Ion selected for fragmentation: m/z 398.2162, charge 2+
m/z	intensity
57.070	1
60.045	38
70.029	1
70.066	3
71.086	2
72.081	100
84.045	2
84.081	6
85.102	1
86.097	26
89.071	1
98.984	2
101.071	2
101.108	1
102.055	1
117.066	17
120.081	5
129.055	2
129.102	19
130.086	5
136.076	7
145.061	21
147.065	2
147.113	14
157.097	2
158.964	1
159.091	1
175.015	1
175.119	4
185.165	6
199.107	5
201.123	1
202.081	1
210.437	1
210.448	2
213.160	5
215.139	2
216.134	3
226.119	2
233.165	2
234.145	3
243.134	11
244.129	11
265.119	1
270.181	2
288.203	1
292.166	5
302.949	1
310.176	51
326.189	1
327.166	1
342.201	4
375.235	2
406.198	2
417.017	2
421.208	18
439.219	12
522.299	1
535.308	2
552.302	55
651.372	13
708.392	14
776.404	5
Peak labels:
- 147.113: y1 +K
- 310.176: y2 +Y
- 439.219: y3 +E
- 552.302: y4 +L
- 651.372: y5 +V
- 326.189: y5^2
- 708.392: y6 +G
- 145.061: b2 +SG
- 244.129: b3 +V
- 129.102: y1-H2O
- 130.086: y1-NH3
- 292.166: y2-H2O
- 421.208: y3-H2O
- 226.119: b3-H2O
- 60.045: a1
- 117.066: a2
- 216.134: a3
- 157.097: GV internal
- 185.165: VL-CO internal
- 213.160: VL internal
- 215.139: LE-CO internal
- 243.134: LE internal
- 270.181: GVL internal
- 342.201: VLE internal
- 406.198: LEY internal
- 72.081: imm V
- 84.045: imm E-H2O
- 84.081: imm K-NH3
- 86.097: imm L/I
- 101.108: imm K
- 102.055: imm E
- 136.076: imm Y
Candidate sequences:
* SGVLEYK - near certain
PTMs: none | Chemical formula: C36H58N8O12 | Mass error: +0.5 ppm | Cleavages seen: 6 of 6 | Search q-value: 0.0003 | Species: Nitrososphaera viennensis | Residues the ladder does not order: none

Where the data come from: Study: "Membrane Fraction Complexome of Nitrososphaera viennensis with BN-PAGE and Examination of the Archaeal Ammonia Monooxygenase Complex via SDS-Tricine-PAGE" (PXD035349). This one is from Nitrososphaera viennensis EN76. Proteins were cut into peptides with trypsin. Data were collected on Q Exactive HF. Processing: isotope clusters collapsed and converted to charge 1; other peaks left as measured.